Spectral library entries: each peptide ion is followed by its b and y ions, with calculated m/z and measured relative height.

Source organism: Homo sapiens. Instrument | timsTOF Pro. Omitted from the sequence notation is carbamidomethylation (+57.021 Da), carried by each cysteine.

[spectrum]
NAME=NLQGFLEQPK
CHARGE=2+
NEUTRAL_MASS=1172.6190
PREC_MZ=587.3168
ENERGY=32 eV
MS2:
(946.499 999) "y8",
(614.351 977) "y5",
(244.166 934) "y2",
(501.267 858) "y4",
(818.441 847) "y7",
(930.468 619) "b8",
(761.419 489) "y6"

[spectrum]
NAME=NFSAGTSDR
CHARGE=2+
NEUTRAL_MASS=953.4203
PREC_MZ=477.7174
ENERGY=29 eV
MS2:
(262.119 999) "b2",
(578.257 884) "b6",
(290.146 826) "y2",
(606.284 819) "y6",
(477.209 776) "b5",
(478.226 740) "y4",
(535.247 726) "y5",
(693.316 575) "y7",
(840.385 510) "y8",
(780.316 439) "b8"

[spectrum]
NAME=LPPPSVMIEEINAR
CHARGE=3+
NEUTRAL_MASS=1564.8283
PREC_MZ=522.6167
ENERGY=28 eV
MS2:
(722.391 999) "b7",
(629.827 977) "y11²⁺",
(591.350 793) "b6",
(678.353 779) "y12²⁺",
(835.475 771) "b8",
(975.493 691) "y8",
(731.368 676) "y6",
(473.283 654) "y4",
(602.326 573) "y5",
(492.282 551) "b5",
(405.250 529) "b4",
(360.199 470) "y3",
(1093.560 404) "b10",
(844.452 250) "y7",
(1161.593 66) "y10"

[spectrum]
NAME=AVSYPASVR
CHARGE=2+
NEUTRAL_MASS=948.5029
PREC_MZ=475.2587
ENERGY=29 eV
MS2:
(692.373 999) "y6",
(529.309 929) "y5",
(676.330 683) "b7",
(258.145 594) "b3",
(432.257 569) "y4",
(361.219 487) "y3",
(779.405 259) "y7"

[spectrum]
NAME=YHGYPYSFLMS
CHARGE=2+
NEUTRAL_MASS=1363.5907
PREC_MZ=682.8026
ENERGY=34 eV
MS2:
(618.267 999) "b5",
(1128.515 883) "b9",
(1015.431 704) "b8",
(868.362 659) "b7",
(301.130 635) "b2",
(521.214 502) "b4",
(781.330 479) "b6",
(350.174 450) "y3",
(1201.535 450) "y10",
(358.151 433) "b3",
(1007.454 323) "y8"

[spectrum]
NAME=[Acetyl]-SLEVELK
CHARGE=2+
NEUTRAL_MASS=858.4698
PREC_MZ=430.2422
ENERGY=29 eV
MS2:
(617.350 999) "y5",
(260.197 622) "y2",
(488.308 598) "y4",
(730.435 431) "y6",
(471.245 347) "b4"

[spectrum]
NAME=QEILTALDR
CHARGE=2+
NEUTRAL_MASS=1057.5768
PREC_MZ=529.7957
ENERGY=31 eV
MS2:
(801.483 999) "y7",
(688.399 975) "y6",
(258.108 700) "b2",
(575.315 640) "y5",
(403.230 580) "y3",
(474.267 568) "y4",
(371.193 562) "b3",
(930.525 419) "y8"

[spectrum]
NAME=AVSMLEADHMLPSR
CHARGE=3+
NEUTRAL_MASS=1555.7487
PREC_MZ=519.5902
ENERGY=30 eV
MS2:
(926.451 999) "y8",
(528.251 979) "y9²⁺",
(693.829 655) "y12²⁺",
(359.204 603) "y3",
(584.793 545) "y10²⁺",
(740.387 519) "y6",
(1055.494 519) "y9",
(472.288 493) "y4",
(603.328 474) "y5",
(650.313 409) "y11²⁺",
(463.729 350) "y8²⁺",
(855.414 331) "y7"

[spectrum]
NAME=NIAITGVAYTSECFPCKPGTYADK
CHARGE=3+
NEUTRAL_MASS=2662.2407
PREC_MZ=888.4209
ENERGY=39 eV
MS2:
(228.134 999) "b2",
(1126.504 766) "y20²⁺",
(1183.046 645) "y21²⁺",
(299.171 611) "b3",
(570.325 543) "b6",
(1218.564 509) "y22²⁺",
(880.885 504) "y15²⁺",
(568.774 495) "y10²⁺",
(879.457 490) "y8",
(1047.469 427) "y18²⁺",
(740.430 354) "b8",
(997.935 354) "y17²⁺",
(1075.980 354) "y19²⁺",
(513.303 340) "b5",
(597.288 238) "y5",
(751.362 160) "y7",
(669.393 155) "b7",
(1136.541 87) "y10",
(962.416 49) "y16²⁺"